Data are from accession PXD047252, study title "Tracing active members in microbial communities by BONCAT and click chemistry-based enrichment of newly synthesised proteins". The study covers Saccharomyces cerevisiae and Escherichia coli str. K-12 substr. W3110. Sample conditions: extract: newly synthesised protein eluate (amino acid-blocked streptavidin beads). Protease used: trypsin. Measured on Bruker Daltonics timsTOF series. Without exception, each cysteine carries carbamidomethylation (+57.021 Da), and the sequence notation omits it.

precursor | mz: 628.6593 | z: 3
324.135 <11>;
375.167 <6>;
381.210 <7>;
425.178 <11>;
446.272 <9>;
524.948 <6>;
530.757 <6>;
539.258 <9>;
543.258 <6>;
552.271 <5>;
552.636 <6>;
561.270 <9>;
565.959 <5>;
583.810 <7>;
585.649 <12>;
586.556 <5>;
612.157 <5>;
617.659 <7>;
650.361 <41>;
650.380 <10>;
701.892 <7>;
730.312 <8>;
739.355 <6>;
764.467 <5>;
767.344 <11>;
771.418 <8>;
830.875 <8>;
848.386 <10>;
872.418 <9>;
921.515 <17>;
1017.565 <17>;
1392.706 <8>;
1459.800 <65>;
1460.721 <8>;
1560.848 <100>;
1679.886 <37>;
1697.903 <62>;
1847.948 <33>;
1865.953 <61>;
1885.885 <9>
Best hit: EGHTGERVPGTIGFATVR
Conf.: firm
Modifications: none; Molecular formula: C81H130N26O26; Theoretical neutral mass: 1882.9650 Da; Precursor mass error: -4.7 ppm; Matched intensity: 57%; Cleavages seen: 10 of 17; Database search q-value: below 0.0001; Protein's organism: Escherichia coli; Precursor neutral mass: 1882.956 Da; Residues the ladder does not order: E6-R7, V8-P9, G10-T11, G13-F14, A15-R18
Labelled peaks: 446.272: y4, 650.361: y6, 921.515: y9, 701.892: y13^2, 1459.800: y14, 1560.848: y15, 1697.903: y16, 585.649: y17^3, 425.178: b4, 767.344: b7, 561.270: b11^2, 1679.886: y16-H2O, 375.167: b7-H2O^2